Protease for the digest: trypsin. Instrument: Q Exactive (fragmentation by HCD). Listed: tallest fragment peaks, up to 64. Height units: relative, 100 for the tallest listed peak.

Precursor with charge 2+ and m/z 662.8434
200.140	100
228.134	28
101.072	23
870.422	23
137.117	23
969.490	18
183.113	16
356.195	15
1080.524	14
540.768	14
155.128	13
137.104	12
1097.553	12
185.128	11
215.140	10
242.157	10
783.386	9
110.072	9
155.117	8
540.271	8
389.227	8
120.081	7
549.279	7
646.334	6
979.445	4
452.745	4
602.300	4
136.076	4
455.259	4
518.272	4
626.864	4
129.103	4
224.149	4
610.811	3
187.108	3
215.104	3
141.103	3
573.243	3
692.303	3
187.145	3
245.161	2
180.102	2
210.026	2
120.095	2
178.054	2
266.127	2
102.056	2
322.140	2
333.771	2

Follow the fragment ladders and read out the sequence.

Precursor m/z 662.8434 at 2+ works out to 1323.672 Da neutral mass.

The y-ion series, read from the C-terminus, with a start of 19.018 (water plus a proton):
y1 155.128: +136.110 = K(+8.01)
y2 242.157: +87.029 = S
y3 389.227: +147.070 = F
y4 518.272: +129.045 = E
y5 646.334: +128.062 = Q
y6 783.386: +137.052 = H
y7 870.422: +87.036 = S
y8 969.490: +99.068 = V
y9 1097.553: +128.063 = Q
Whole peptide (MH+) minus the last y ion: 227.13 = possibly A + R, or L/I + N, or Q + V (order not shown)

b-ion ladder, read starting at the N-terminus, from a single proton (1.007):
b2 228.134: +227.127 = possibly A + R, or L/I + N, or Q + V (order not shown)
b3 356.195: +128.061 = Q
b4 455.259: +99.064 = V

Combined: <227.127>QVSHQEFSK[+8.0142]. These steps give only the mass of each gap.

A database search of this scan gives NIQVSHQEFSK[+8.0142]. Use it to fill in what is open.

Gap 227.127 -> NI (227.127)
The peptide's calculated mass is 1323.666 Da.

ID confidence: 99%
Peak annotations:
ion	m/z
immonium Q	101.072
immonium E	102.056
immonium H	110.072
immonium F	120.081
y1-H2O	137.117
y1	155.128
int(VS)	187.108
a2	200.140
y2-H2O	224.149
b2	228.134
y2	242.157
int(HQ)	266.127
b3	356.195
y3	389.227
b4	455.259
y4	518.272
y9-H2O(2+)	540.271
y9-NH3(2+)	540.768
y9(2+)	549.279
y5	646.334
y6	783.386
y7	870.422
y8	969.490
y9-NH3	1080.524
y9	1097.553